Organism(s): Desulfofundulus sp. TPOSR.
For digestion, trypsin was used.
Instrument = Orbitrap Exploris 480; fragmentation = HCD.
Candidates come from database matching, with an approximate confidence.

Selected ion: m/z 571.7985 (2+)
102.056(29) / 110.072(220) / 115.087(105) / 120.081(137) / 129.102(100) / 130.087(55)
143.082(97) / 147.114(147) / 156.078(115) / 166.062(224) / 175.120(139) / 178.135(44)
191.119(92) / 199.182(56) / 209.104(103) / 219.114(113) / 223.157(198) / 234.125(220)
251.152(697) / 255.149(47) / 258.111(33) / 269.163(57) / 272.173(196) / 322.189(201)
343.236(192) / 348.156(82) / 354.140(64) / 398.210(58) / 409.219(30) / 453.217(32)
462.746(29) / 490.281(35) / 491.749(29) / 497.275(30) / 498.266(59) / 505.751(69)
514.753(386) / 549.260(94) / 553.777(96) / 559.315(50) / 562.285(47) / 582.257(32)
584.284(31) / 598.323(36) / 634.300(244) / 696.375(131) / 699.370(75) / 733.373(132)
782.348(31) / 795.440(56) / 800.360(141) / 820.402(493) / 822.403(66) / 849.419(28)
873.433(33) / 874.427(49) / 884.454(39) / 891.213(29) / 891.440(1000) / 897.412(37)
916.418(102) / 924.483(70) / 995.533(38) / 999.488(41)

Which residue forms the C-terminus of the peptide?
Lysine, written K.

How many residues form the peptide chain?
The peptide is 10 residues long.

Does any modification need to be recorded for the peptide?
No, nothing to report.

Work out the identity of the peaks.
- y(1), 147.114
- y(3), 343.236
- y(5), 559.315
- y(6), 696.375
- y(7), 795.440
- y(8), 924.483
- y(8)++, 462.746
- y(9), 995.533
- y(9)++, 498.266
- b(2), 219.114
- b(3), 348.156
- b(5), 584.284
- b(7), 800.360
- b(8), 897.412
- y(1)-H2O, 129.102
- y(1)-NH3, 130.087
- b(7)-H2O, 782.348
- a(2), 191.119
- internal HTD, 354.140
- immonium E, 102.056
- immonium H, 110.072
- immonium F, 120.081

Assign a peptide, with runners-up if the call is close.
FAEVHTDPVK, confident, 99%
Probably co-isolated: LHASVGAAMER (2+), giving y(1) 175.120, b(2) 251.152, b(3) 322.189, b(4) 409.219, y(6) 634.300, y(7) 733.373, y(8) 820.402, y(9) 891.440